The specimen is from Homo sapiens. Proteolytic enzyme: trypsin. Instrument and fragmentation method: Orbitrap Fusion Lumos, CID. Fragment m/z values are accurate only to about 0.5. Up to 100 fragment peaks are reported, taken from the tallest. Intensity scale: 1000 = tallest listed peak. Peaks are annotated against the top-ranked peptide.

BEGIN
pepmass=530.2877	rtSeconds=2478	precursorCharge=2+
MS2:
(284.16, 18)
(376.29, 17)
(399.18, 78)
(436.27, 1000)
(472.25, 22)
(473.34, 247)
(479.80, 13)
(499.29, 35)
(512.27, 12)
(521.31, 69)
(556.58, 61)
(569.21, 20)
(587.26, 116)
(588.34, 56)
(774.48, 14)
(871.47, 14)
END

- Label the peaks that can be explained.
  y1 376.29 | y2 473.34 | y3 588.34 | y4 774.48 | y5++ 436.27 | b4 472.25 | b5 587.26 | b5-H2O 569.21 | p-H2O++ 521.31

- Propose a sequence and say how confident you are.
  TSPWDPK(tmt) [99%]

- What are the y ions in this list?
  y1, y2, y3, y4 and y5.

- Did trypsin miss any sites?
  No missed sites.